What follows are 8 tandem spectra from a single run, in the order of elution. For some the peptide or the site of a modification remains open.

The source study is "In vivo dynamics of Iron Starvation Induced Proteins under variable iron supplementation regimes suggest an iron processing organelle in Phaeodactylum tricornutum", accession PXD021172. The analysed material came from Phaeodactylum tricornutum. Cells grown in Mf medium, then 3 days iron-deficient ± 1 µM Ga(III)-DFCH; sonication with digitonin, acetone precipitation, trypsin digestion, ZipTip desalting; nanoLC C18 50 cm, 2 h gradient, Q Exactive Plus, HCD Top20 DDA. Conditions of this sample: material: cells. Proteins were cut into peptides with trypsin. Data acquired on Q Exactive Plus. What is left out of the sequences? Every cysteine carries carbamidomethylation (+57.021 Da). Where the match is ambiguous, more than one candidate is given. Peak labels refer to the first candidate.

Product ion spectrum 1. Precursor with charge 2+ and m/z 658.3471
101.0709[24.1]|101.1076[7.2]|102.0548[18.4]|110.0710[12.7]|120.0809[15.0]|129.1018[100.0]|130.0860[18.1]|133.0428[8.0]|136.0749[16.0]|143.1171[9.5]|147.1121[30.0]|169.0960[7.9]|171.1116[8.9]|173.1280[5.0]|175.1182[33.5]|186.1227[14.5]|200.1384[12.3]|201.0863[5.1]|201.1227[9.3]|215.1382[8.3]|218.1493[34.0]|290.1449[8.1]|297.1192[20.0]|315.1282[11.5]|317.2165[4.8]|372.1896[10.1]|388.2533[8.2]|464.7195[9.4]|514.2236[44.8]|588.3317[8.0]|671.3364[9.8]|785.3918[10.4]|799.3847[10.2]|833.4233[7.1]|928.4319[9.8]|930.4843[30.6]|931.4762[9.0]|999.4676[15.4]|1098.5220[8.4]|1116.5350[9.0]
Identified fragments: a1 at 101.1076, immonium E at 102.0548, y1-H2O at 129.1018, y1-NH3 at 130.0860, y1 at 147.1121, b2 at 200.1384, y2-NH3 at 201.1227, y2 at 218.1493, int. AGDA at 315.1282, y3 at 317.2165, b4 at 372.1896, y4 at 388.2533, b10^2 at 464.7195, y6 at 588.3317, b9 at 799.3847, b10 at 928.4319, b11 at 999.4676
Proposed peptide: KAGDADAVAEAVAK 99%
Modifications: none

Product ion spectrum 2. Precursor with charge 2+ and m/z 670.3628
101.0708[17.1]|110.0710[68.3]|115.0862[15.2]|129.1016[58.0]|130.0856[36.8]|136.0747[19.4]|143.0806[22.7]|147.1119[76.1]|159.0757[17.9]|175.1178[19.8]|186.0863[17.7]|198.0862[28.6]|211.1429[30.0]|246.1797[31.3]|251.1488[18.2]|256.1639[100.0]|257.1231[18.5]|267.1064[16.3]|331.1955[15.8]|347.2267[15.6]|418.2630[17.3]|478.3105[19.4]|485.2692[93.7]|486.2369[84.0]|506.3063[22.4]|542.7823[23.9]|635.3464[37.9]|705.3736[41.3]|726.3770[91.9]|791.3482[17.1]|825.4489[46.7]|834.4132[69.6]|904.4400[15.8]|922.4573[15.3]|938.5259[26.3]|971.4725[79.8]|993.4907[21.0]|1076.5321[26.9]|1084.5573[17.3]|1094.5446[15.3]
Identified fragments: immonium H at 110.0710, a2 at 115.0862, y1-H2O at 129.1016, y1-NH3 at 130.0856, b2 at 143.0806, y1 at 147.1119, int. AS at 159.0757, y2 at 246.1797, int. LH at 251.1488, b3 at 256.1639, int. HE at 267.1064, y3 at 347.2267, y4 at 418.2630, a5 at 478.3105, y9^2 at 486.2369, b5 at 506.3063, y10^2 at 542.7823, b6 at 635.3464, y7 at 705.3736, y8 at 834.4132, b9-H2O at 904.4400, b9 at 922.4573, y9 at 971.4725, b10 at 993.4907, b11-H2O at 1076.5321, y10 at 1084.5573, b11 at 1094.5446
Proposed peptide: AALLHEASEATVK 99%
Modifications: none

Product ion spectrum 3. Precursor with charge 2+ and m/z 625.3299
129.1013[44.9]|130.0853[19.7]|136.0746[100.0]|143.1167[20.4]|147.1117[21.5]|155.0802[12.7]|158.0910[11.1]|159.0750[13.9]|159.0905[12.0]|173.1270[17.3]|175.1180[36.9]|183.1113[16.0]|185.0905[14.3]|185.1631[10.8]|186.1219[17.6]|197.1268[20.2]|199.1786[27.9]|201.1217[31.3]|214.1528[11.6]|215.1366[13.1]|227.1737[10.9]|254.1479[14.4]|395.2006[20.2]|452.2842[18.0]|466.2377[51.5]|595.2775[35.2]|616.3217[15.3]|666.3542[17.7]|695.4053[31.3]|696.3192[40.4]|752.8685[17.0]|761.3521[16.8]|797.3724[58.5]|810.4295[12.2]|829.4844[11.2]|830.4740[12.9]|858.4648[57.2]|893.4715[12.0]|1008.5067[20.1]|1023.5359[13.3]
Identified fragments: immonium Y at 136.0746, y1-NH3 at 158.0910, y1 at 175.1180, a2 at 214.1528, p-H2O^2 at 616.3217, y6 at 666.3542, y9 at 893.4715, y10 at 1008.5067
Proposed peptide: QIDGGIAGSLYR 90%
Modifications: none

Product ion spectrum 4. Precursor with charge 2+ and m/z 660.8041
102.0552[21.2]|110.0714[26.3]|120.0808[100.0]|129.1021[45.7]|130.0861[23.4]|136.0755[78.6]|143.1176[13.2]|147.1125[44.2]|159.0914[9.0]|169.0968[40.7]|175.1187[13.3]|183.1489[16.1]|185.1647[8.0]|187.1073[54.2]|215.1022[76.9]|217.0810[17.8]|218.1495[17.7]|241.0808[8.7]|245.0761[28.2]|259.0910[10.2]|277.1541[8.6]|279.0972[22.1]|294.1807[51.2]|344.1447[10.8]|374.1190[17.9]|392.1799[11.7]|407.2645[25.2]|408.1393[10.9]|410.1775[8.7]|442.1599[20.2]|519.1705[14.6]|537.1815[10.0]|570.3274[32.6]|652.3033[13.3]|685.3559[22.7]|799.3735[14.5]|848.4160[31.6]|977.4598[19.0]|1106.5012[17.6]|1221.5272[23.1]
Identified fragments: immonium E at 102.0552, immonium F at 120.0808, y1-H2O at 129.1021, y1-NH3 at 130.0861, immonium Y at 136.0755, y1 at 147.1125, a2 at 187.1073, b2 at 215.1022, int. DE-CO at 217.0810, int. EE-H2O at 241.0808, int. DE at 245.0761, int. EE at 259.0910, y2-NH3 at 277.1541, int. YD at 279.0972, y2 at 294.1807, b3 at 344.1447, int. DEE at 374.1190, int. DYL at 392.1799, y3 at 407.2645, int. EYD at 408.1393, int. YDY at 442.1599, int. DEEY at 537.1815, y4 at 570.3274, y5 at 685.3559, y6 at 848.4160, y7 at 977.4598, y8 at 1106.5012, y9 at 1221.5272
Proposed peptide: VDEEYDYLFK 99%
Modifications: none

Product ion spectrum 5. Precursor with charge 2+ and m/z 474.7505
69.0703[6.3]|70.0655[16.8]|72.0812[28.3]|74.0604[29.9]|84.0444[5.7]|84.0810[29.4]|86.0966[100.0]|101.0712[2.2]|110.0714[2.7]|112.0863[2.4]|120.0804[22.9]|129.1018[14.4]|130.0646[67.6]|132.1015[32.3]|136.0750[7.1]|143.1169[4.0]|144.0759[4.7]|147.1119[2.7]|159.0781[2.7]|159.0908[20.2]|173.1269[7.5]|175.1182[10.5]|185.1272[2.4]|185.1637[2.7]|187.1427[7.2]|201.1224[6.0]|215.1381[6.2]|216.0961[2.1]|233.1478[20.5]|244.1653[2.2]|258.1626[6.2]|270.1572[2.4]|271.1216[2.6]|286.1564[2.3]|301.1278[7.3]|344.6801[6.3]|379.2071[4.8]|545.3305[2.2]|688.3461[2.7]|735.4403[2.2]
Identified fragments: immonium T at 74.0604, immonium K-NH3 at 84.0810, immonium L/I at 86.0966, y1 at 132.1015, immonium W at 159.0908, y2-H2O at 215.1381, y2 at 233.1478
Proposed peptide: KTNWWTL 90%
Modifications: none

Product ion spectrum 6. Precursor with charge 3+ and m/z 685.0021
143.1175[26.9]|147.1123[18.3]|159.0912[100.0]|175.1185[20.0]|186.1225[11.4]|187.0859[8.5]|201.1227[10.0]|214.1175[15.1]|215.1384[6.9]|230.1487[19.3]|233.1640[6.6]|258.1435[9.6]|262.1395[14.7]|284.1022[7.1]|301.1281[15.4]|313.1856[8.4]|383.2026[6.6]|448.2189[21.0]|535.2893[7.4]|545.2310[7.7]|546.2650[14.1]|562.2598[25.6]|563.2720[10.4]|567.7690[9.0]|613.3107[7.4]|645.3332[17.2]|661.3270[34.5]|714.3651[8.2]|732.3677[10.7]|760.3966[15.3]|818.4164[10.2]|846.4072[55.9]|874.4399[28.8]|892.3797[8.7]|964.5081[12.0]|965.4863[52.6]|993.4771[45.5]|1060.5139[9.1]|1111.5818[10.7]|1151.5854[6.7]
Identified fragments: y1 at 147.1123, immonium W at 159.0912, int. NV-CO at 186.1225, int. NV at 214.1175, y2 at 262.1395, int. WN at 301.1281, int. NVV at 313.1856, b3 at 383.2026, y3 at 448.2189, y4-NH3 at 545.2310, b4 at 546.2650, y4 at 562.2598, b5 at 645.3332, y5 at 661.3270, b6 at 732.3677, y6 at 760.3966, a7 at 818.4164, b7 at 846.4072, y7 at 874.4399, a8 at 965.4863, b8 at 993.4771, y8 at 1060.5139
Proposed peptide: RPEYVSNFWNVVNWDK 99%
Modifications: none

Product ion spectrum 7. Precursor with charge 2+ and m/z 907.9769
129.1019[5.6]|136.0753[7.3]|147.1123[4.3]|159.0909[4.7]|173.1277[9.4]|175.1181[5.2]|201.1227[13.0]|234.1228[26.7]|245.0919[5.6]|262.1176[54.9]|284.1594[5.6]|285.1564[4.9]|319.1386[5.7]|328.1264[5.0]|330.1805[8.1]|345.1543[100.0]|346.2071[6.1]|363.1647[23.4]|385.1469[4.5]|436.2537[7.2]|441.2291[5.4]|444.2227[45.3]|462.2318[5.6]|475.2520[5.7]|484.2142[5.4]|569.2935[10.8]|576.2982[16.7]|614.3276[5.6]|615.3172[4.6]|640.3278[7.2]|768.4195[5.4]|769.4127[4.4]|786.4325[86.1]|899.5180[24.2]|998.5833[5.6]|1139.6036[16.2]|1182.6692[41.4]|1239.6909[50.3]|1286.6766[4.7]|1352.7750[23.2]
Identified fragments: immonium W at 159.0909, y1 at 175.1181, y10 at 1139.6036, y11 at 1286.6766
Proposed peptide: WTQIFPQTDIIPEAR 60%
Further peaks fit a co-eluting peptide: NFTVLGPSVLPLTEQAK (2+, m/z 907.51): y1 at 147.1123, b2 at 262.1176, y3 at 346.2071, b3 at 363.1647, b4 at 462.2318, y4 at 475.2520, y5 at 576.2982, y7 at 786.4325, y8 at 899.5180, y9 at 998.5833, y11 at 1182.6692, y12 at 1239.6909, y13 at 1352.7750

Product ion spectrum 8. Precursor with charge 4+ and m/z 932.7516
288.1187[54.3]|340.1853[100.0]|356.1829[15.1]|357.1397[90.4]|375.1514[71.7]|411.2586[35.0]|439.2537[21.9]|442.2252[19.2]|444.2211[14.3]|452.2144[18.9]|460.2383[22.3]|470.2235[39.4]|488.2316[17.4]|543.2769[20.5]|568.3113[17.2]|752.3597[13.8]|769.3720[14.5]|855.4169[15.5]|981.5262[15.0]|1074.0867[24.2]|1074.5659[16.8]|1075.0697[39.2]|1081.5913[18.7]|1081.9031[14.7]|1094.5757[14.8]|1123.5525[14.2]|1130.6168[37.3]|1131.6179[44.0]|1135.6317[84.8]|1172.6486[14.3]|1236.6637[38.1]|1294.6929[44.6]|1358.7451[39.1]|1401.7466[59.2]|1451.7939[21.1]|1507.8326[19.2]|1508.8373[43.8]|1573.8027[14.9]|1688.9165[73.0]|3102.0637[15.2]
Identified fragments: b3 at 288.1187, int. IPE at 340.1853, b4-H2O at 357.1397, b4 at 375.1514, int. PELV at 439.2537, a5 at 460.2383, b5-H2O at 470.2235, b5 at 488.2316, y9^2 at 568.3113, y18^2 at 1074.0867, b12-H2O at 1123.5525, y19^2 at 1130.6168, y9 at 1135.6317, y10 at 1236.6637, y25^2 at 1401.7466, y27^2 at 1507.8326, y14 at 1688.9165
Proposed peptide: TADSIPELVSGADLVICAVKPQNLTPAFFQELRK 90%
Modifications: only the fixed ones